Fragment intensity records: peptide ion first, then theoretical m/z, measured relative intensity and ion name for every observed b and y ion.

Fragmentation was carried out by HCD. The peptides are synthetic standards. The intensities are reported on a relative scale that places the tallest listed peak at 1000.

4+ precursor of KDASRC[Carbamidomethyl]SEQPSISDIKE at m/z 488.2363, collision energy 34
mass=148.060, height=324 = y1
mass=244.129, height=56 = b2
mass=276.155, height=521 = y2
mass=296.153, height=42 = y5^2+
mass=315.166, height=14 = b3
mass=354.826, height=14 = b9^3+
mass=389.239, height=296 = y3
mass=403.185, height=113 = b7^2+
mass=416.188, height=56 = b11^3+
mass=444.737, height=70 = y8^2+
mass=467.706, height=451 = b8^2+
mass=504.266, height=127 = y4
mass=531.735, height=1000 = b9^2+
mass=573.288, height=42 = y10^2+
mass=580.262, height=42 = b10^2+
mass=591.298, height=409 = y5
mass=623.778, height=169 = b11^2+
mass=704.383, height=141 = y6
mass=791.415, height=42 = y7
mass=888.467, height=14 = y8
mass=1062.463, height=42 = b9

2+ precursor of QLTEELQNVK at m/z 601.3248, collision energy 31
mass=147.113, height=230 = y1
mass=242.150, height=230 = b2
mass=246.181, height=110 = y2
mass=343.198, height=120 = b3
mass=360.224, height=280 = y3
mass=480.753, height=50 = y8^2+
mass=488.283, height=250 = y4
mass=601.367, height=500 = y5
mass=730.409, height=590 = y6
mass=842.425, height=60 = b7
mass=859.452, height=410 = y7
mass=960.500, height=1000 = y8
mass=1073.584, height=70 = y9

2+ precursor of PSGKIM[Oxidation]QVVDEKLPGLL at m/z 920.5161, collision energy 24
mass=132.102, height=20 = y1
mass=245.186, height=30 = y2
mass=370.208, height=90 = b4
mass=399.260, height=1000 = y4
mass=483.293, height=70 = b5
mass=512.344, height=100 = y5
mass=630.328, height=40 = b6
mass=664.848, height=50 = b12^2+
mass=721.390, height=240 = b13^2+
mass=758.387, height=60 = b7
mass=769.482, height=130 = y7
mass=769.916, height=70 = b14^2+
mass=798.427, height=70 = b15^2+
mass=828.474, height=80 = y15^2+
mass=854.969, height=540 = b16^2+
mass=857.455, height=80 = b8
mass=871.990, height=70 = y16^2+
mass=884.509, height=60 = y8
mass=956.523, height=100 = b9
mass=983.577, height=50 = y9
mass=1071.550, height=140 = b10
mass=1082.646, height=40 = y10
mass=1200.593, height=50 = b11
mass=1328.688, height=90 = b12
mass=1357.740, height=50 = y12
mass=1441.772, height=480 = b13

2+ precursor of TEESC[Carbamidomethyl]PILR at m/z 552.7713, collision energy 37
mass=175.119, height=350 = y1
mass=231.098, height=650 = b2
mass=249.674, height=50 = y4^2+
mass=288.203, height=120 = y2
mass=329.689, height=30 = y5^2+
mass=360.140, height=70 = b3
mass=401.287, height=50 = y3
mass=447.172, height=10 = b4
mass=498.340, height=850 = y4
mass=658.370, height=270 = y5
mass=745.403, height=730 = y6
mass=874.445, height=1000 = y7
mass=1003.488, height=80 = y8

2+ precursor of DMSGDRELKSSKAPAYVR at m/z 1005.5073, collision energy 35
mass=175.119, height=294 = y1
mass=605.341, height=118 = y5
mass=676.378, height=59 = y6
mass=752.933, height=471 = y13^2+
mass=947.994, height=1000 = y17^2+
mass=978.537, height=118 = y9

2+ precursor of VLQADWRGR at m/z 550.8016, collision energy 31
mass=175.119, height=120 = y1
mass=213.160, height=210 = b2
mass=232.140, height=120 = y2
mass=287.664, height=1000 = y4^2+
mass=341.218, height=160 = b3
mass=345.178, height=50 = y5^2+
mass=380.696, height=70 = y6^2+
mass=412.255, height=30 = b4
mass=444.725, height=340 = y7^2+
mass=501.267, height=560 = y8^2+
mass=527.282, height=160 = b5
mass=574.321, height=500 = y4
mass=689.348, height=70 = y5
mass=760.385, height=120 = y6
mass=869.463, height=70 = b7
mass=888.443, height=140 = y7
mass=926.484, height=30 = b8

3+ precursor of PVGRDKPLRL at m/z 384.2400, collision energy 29
mass=197.128, height=20 = b2
mass=249.674, height=40 = y4^2+
mass=263.143, height=40 = b5^2+
mass=327.190, height=30 = b6^2+
mass=401.287, height=30 = y3
mass=477.796, height=590 = y8^2+
mass=498.340, height=120 = y4
mass=527.330, height=1000 = y9^2+
mass=626.435, height=60 = y5
mass=653.373, height=30 = b6
mass=741.462, height=20 = y6

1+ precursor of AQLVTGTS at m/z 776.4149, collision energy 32
mass=200.103, height=850 = b2
mass=207.098, height=30 = y2
mass=313.187, height=1000 = b3
mass=365.167, height=90 = y4
mass=412.255, height=150 = b4
mass=464.235, height=50 = y5
mass=513.303, height=50 = b5
mass=570.325, height=30 = b6
mass=671.372, height=20 = b7

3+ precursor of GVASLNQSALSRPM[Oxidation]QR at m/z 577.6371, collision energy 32
mass=157.097, height=390 = b2
mass=175.119, height=190 = y1
mass=228.134, height=170 = b3
mass=315.166, height=120 = b4
mass=452.245, height=30 = y7^2+
mass=487.764, height=80 = y8^2+
mass=531.280, height=240 = y9^2+
mass=547.266, height=80 = y4
mass=595.309, height=350 = y10^2+
mass=652.330, height=1000 = y11^2+
mass=708.872, height=390 = y12^2+
mass=752.388, height=750 = y13^2+
mass=778.896, height=90 = b15^2+
mass=787.907, height=970 = y14^2+